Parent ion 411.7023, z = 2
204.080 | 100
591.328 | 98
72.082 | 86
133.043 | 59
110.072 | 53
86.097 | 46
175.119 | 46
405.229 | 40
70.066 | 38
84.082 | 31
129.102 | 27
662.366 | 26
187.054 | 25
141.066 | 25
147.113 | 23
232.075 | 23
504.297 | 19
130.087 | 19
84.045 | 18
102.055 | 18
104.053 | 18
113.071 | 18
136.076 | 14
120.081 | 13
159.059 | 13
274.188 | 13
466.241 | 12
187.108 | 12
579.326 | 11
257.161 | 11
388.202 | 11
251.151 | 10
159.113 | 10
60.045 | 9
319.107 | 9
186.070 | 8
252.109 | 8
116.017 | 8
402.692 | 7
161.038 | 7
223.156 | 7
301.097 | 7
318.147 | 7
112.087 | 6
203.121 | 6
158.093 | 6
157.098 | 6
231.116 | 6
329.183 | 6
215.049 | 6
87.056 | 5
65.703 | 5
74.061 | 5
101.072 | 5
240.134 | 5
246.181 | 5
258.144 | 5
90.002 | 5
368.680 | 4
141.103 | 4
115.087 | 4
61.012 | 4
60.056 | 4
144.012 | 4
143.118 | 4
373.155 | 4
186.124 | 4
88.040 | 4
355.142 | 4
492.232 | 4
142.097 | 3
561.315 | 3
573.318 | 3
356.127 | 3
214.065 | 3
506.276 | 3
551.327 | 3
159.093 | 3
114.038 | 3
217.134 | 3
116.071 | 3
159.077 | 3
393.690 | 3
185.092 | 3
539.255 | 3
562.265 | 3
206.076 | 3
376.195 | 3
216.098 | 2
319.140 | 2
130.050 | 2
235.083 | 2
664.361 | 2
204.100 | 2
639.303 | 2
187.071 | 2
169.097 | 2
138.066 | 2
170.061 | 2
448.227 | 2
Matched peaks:
m/z 175.119: y1
m/z 274.188: y2
m/z 405.229: y3
m/z 504.297: y4
m/z 591.328: y5
m/z 662.366: y6
m/z 232.075: b2
m/z 319.107: b3
m/z 158.093: y1-NH3
m/z 257.161: y2-NH3
m/z 388.202: y3-NH3
m/z 573.318: y5-H2O
m/z 214.065: b2-H2O
m/z 301.097: b3-H2O
m/z 133.043: a1
m/z 204.080: a2
m/z 141.066: internal AS-H2O
m/z 159.077: internal AS
m/z 159.113: internal SV-CO
m/z 169.097: internal SV-H2O
m/z 187.108: internal SV
m/z 203.121: internal VM-CO
m/z 231.116: internal VM
m/z 240.134: internal ASV-H2O
m/z 258.144: internal ASV
m/z 318.147: internal SVM
m/z 60.045: Imm-S
m/z 72.082: Imm-V
m/z 104.053: Imm-M
m/z 112.087: Imm-R-NH3
Interpretation: C[Carbamidomethyl]ASVMVR (99%)
Formula: C32H59N11O10S2 | Calculated mass: 821.3888 Da | Error: +1.5 ppm | Bonds covered: 6 of 6 | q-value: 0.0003 | Neutral mass: 821.390 Da

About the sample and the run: The proteins had been digested by trypsin. Ion dissociation was performed by HCD.